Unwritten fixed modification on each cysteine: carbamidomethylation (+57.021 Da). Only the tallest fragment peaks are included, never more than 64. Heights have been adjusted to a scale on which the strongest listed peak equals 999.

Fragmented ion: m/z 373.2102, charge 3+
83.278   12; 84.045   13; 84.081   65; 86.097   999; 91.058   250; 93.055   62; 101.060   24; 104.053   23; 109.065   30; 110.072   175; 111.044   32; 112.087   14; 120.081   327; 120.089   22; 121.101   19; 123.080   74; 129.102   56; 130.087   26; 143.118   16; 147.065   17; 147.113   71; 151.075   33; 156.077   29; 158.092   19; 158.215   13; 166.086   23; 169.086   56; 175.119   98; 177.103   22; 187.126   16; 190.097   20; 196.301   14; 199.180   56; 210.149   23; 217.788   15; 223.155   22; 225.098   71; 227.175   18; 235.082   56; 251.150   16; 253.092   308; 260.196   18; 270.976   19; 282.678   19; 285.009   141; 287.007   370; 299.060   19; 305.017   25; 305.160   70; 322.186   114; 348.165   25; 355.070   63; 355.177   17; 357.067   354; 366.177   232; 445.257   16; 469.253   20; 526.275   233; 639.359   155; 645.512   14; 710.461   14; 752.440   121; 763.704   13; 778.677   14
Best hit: IDHILGFFR
ID confidence: high, 99%
Alternative assignments: n/a
Formula: C54H80N14O12; Precursor error: +0.7 ppm; Share of listed intensity explained: 58%; Cleavages seen: 7 of 8; Measured neutral mass: 1116.609 Da
Explained peaks: 86.097 = imm L/I; 110.072 = imm H; 112.087 = imm R-NH3; 120.081 = imm F; 158.092 = y1-NH3; 175.119 = y1; 199.180 = internal-IL-CO; 223.155 = internal-HI-CO; 225.098 = internal-DH-CO; 227.175 = internal-IL; 251.150 = internal-HI; 253.092 = internal-DH; 305.160 = y2-NH3; 322.186 = y2; 348.165 = b3-H2O; 366.177 = b3; 445.257 = y7²⁺; 469.253 = y3; 526.275 = y4; 639.359 = y5; 752.440 = y6

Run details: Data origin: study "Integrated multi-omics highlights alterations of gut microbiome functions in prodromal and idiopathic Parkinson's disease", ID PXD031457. Proteolysis was carried out with trypsin. MS used: Q Exactive HF.